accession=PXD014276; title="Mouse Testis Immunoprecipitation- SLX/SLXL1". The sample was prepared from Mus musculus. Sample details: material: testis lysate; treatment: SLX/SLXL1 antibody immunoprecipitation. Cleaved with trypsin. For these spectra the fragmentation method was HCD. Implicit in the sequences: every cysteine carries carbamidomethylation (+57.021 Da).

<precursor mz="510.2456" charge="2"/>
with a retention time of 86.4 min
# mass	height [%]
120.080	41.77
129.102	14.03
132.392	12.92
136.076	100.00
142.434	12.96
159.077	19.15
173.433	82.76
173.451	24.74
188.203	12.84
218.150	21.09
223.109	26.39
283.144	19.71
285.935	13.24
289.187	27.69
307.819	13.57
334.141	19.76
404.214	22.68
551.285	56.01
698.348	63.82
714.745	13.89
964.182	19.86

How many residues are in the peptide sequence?
9 residues.

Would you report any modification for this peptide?
No modification to report.

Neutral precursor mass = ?
Mass (neutral) 1018.477 Da, computed as (m/z − 1.00728) × 2.

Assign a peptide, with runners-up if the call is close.
ASYFFDAAK (99%)

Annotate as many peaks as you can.
mz,ion
136.076,immonium Y
698.348,y6
551.285,y5
120.080,immonium F
289.187,y3
404.214,y4
218.150,y2
334.141,internal FDA
159.077,b2
129.102,y1-H2O

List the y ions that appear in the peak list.
y2, y3, y4, y5 and y6.

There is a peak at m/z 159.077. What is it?
For m/z 159.077, the assignment is b2: the first 2 residues (AS), charge 1+.

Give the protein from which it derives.
WD repeat-containing protein 35 (Wdr35, Q8BND3), residues 940 to 948.

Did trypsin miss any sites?
No site was missed.